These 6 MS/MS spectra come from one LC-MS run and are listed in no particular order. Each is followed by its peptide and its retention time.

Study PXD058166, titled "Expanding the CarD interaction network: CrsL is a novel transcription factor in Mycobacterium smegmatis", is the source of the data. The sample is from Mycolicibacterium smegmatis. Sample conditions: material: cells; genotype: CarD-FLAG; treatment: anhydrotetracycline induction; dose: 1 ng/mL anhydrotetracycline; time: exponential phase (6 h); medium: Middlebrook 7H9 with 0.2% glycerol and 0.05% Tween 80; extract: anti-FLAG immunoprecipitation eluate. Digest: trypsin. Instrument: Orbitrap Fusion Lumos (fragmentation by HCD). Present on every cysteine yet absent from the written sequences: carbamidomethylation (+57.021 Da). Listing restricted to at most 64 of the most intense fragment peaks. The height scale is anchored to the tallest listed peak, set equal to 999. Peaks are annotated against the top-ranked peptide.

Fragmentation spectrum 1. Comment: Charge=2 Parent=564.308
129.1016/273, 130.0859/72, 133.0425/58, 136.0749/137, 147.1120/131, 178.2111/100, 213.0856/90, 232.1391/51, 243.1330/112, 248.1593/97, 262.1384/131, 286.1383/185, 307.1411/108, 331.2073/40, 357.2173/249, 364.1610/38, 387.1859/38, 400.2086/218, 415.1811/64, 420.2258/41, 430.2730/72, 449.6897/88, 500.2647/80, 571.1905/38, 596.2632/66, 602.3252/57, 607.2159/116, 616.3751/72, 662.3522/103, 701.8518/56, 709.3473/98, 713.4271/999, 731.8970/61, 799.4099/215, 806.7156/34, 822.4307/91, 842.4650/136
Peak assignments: 232.14 (y2+) | 243.13 (internal IE) | 286.14 (b3+) | 331.21 (y3+) | 357.22 (y7++) | 387.19 (a4+) | 415.18 (b4+) | 430.27 (y4+) | 616.38 (y6+) | 713.43 (y7+) | 842.47 (y8+)
Putative peptide: GDIEPSVVVGR 0.99
Eluted at 31.7 min

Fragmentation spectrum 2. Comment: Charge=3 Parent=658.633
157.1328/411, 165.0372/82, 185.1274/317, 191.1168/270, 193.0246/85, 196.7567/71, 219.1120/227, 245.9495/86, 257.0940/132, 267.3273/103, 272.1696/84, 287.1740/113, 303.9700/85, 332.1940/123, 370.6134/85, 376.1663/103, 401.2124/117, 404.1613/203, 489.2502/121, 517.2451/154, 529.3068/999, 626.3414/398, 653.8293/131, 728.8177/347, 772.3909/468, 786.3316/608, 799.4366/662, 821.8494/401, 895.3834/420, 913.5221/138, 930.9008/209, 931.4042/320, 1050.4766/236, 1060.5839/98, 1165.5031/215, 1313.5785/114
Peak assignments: 157.13 (a2+) | 185.13 (b2+) | 191.12 (internal AF-CO) | 219.11 (internal AF) | 332.19 (b3+) | 529.31 (y4+) | 728.82 (y13++) | 772.39 (y7+) | 786.33 (y14++) | 821.85 (y15++) | 895.38 (y16++) | 930.90 (y17++) | 931.40 (y17++ isotope) | 1050.48 (y9+) | 1165.50 (y10+)
Putative peptide: IAFADGSFDYDGADPERK 0.99
Eluted at 40.6 min

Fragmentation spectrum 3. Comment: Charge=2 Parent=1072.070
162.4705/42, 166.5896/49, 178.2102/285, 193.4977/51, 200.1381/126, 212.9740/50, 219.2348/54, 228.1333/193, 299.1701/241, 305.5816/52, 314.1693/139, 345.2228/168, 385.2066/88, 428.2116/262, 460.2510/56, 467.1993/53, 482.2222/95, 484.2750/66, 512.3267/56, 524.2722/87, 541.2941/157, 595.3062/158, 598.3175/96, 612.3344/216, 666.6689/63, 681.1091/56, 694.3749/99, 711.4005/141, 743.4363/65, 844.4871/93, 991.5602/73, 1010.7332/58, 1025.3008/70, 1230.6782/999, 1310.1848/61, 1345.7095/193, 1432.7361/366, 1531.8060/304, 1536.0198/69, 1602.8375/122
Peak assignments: 200.14 (a2+) | 228.13 (b2+) | 299.17 (b3+) | 314.17 (internal LAE) | 345.22 (y3+) | 385.21 (internal AELA) | 428.21 (b4+) | 460.25 (y4+) | 524.27 (b5-NH3+) | 541.29 (b5+) | 595.31 (b6-NH3+) | 612.33 (b6+) | 694.37 (b7-NH3+) | 711.40 (b7+) | 743.44 (y7+) | 844.49 (y8+) | 991.56 (y9+) | 1230.68 (y12+) | 1345.71 (y13+) | 1432.74 (y14+) | 1531.81 (y15+) | 1602.84 (y16+)
Putative peptide: NLAELAVSDPAAFTALVDVAR 0.99
Eluted at 75.2 min

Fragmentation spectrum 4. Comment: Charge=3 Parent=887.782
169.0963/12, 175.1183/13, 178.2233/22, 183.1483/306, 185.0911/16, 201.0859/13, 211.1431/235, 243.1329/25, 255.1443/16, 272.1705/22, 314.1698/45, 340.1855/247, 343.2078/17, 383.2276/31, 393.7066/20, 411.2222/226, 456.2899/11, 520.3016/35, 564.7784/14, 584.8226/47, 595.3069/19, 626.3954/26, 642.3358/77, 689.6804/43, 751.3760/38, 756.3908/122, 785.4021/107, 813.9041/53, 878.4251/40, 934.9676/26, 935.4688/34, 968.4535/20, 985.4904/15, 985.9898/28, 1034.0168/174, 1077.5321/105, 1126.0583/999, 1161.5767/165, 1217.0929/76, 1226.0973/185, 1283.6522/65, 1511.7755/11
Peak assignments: 169.10 (internal AP) | 175.12 (y1+) | 183.15 (a2+) | 185.09 (internal PS) | 201.09 (internal EA) | 211.14 (b2+) | 243.13 (internal LE) | 255.14 (y2-NH3+) | 272.17 (y2+) | 314.17 (internal LEA) | 340.19 (b3+) | 343.21 (y3+) | 383.23 (a4+) | 411.22 (b4+) | 456.29 (y4+) | 520.30 (y9++) | 584.82 (y10++) | 595.31 (b6+) | 626.40 (y6+) | 642.34 (y11++) | 756.39 (y13++) | 813.90 (y14++) | 878.43 (y15++) | 934.97 (y16++) | 935.47 (y16++ isotope) | 985.49 (y17++) | 985.99 (y17++ isotope) | 1034.02 (y18++) | 1077.53 (y19++) | 1126.06 (y20++) | 1161.58 (y21++) | 1217.09 (y22-H2O++) | 1226.10 (y22++) | 1511.78 (y13+)
Putative peptide: PLEAPSPTLEDLDDEQREAVLAPR 0.99
Eluted at 48.1 min

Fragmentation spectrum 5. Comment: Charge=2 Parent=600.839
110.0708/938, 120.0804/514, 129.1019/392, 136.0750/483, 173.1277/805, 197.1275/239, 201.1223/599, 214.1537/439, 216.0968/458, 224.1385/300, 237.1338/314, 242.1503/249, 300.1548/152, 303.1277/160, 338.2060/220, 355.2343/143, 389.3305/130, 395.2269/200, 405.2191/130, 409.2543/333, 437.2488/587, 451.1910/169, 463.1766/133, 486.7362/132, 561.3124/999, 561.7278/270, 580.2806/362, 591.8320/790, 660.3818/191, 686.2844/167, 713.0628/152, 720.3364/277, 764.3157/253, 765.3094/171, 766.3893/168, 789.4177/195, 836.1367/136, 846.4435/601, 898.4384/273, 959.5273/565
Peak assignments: 120.08 (immonium F) | 214.15 (a2+) | 224.14 (b2-H2O+) | 242.15 (b2+) | 300.15 (internal LGE) | 338.21 (b3-NH3+) | 355.23 (b3+) | 395.23 (b4-NH3+) | 561.31 (y5+) | 591.83 (precursor-H2O++) | 660.38 (y6+) | 789.42 (y7+) | 846.44 (y8+) | 959.53 (y9+)
Putative peptide: QLLGEVPAAFR 0.99
Eluted at 47.6 min

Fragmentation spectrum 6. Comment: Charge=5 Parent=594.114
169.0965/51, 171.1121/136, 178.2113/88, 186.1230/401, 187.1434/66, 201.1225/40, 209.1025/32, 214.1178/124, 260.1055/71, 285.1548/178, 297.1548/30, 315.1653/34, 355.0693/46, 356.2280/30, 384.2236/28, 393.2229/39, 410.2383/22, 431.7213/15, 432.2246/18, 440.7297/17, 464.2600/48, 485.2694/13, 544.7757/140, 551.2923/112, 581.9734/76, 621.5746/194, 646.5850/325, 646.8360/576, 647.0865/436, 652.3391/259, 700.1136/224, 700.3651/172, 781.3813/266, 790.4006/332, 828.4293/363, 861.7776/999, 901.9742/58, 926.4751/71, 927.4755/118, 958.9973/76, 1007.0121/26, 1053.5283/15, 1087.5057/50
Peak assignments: 171.11 (b2+) | 186.12 (internal NV-CO) | 201.12 (internal VT) | 209.10 (internal AH) | 214.12 (internal NV) | 285.15 (b3+) | 297.15 (internal NVT-H2O) | 315.17 (internal NVT) | 356.23 (a4+) | 384.22 (b4+) | 393.22 (y3+) | 431.72 (y8-H2O++) | 440.73 (y8++) | 464.26 (y4+) | 485.27 (b5+) | 544.78 (y10++) | 551.29 (y5+) | 581.97 (y16+++) | 652.34 (y6+) | 781.38 (y7+) | 790.40 (y22+++) | 861.78 (y24+++) | 1007.01 (y19++)
Putative peptide: GINVTLAERGPDGTLIRDAHVETSAFAR 0.99
Eluted at 42.7 min